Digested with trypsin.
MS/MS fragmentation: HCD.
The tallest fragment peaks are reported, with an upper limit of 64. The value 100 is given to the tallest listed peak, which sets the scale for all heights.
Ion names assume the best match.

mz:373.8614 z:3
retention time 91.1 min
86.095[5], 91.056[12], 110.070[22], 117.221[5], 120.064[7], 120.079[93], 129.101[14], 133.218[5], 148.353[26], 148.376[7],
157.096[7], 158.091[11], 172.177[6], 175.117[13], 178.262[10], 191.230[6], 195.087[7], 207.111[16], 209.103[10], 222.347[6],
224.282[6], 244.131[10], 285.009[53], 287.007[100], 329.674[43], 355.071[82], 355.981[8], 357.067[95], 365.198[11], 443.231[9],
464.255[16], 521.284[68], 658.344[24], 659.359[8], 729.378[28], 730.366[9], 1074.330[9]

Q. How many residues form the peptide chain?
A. 11 residues long.

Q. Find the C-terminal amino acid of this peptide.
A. Arginine [R].

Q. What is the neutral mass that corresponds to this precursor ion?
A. With 1.00728 as the proton mass, (m/z − 1.00728) × 3 = 1118.562 Da.

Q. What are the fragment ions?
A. imm. H at 110.070 | imm. F at 120.079 | int GV-CO at 129.101 | int GV at 157.096 | y_1-NH3 at 158.091 | y_1 at 175.117 | int HG at 195.087 | a_2 at 207.111 | int AH at 209.103 | int SGV at 244.131 | y_6++ at 329.674 | y_7++ at 365.198 | y_9++ at 443.231 | y_4 at 464.255 | y_5 at 521.284 | y_6 at 658.344 | y_7 at 729.378

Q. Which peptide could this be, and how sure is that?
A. FSGVAHGFAAR
Match probability: 0.99
Not ruled out: none in contention

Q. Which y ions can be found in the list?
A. y1, y4, y5, y6, y7 and y9.

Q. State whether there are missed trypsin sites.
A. There are none.